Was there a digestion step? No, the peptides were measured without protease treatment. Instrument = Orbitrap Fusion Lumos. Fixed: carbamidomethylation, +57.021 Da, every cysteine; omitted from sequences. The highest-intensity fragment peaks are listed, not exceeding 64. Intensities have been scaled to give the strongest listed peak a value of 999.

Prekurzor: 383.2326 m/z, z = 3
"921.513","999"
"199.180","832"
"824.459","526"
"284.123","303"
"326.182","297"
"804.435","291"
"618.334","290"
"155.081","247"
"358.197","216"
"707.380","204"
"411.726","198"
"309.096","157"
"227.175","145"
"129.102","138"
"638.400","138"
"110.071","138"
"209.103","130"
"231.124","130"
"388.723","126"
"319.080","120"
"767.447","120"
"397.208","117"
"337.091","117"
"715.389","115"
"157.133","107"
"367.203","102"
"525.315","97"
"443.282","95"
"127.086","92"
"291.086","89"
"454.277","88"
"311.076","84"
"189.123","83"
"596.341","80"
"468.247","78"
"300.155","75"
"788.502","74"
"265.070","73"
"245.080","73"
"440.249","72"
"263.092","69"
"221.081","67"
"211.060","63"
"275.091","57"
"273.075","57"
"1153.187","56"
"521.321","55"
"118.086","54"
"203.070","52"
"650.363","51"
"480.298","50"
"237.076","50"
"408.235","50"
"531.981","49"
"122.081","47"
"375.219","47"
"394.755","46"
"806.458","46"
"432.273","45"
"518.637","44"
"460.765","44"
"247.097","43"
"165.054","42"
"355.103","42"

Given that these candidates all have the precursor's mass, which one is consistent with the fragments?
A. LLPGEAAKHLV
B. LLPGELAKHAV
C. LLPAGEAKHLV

Final answer: B, LLPGELAKHAV.

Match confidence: confident
Fragment matches:
- immonium H, 110.071
- y1, 118.086
- PG-CO internal, 127.086
- PG internal, 155.081
- y2, 189.123
- a2, 199.180
- HA internal, 209.103
- b2, 227.175
- PGE internal, 284.123
- GEL internal, 300.155
- y3, 326.182
- y7-H2O^2, 375.219
- LPGE internal, 397.208
- AKHA internal, 408.235
- y4, 454.277
- PGELA internal, 468.247
- y5, 525.315
- PGELAK internal, 596.341
- y6, 638.400
- y8, 824.459
- y9, 921.513